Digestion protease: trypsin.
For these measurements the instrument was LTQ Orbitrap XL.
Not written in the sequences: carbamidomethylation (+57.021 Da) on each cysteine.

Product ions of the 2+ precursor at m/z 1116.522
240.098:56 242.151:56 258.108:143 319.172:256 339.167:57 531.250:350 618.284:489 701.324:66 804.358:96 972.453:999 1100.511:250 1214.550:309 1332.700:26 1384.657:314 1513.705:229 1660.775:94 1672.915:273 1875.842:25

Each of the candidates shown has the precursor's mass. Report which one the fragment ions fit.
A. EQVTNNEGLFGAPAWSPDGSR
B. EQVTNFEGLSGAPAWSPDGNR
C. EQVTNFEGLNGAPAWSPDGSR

The answer is C, EQVTNFEGLNGAPAWSPDGSR. How many b and y ions does each candidate match? 9 for A, 6 for B and 12 for C.

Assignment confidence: 99%
Ion assignments:
* 972.453 = y9
* 618.284 = y6
* 531.250 = y5
* 1384.657 = y14
* 1214.550 = y12
* 319.172 = y3
* 1100.511 = y11
* 1513.705 = y15
* 258.108 = b2
* 804.358 = y7
* 1660.775 = y16
* 701.324 = b6-H2O
* 339.167 = b3-H2O
* 240.098 = b2-H2O
* 1875.842 = y18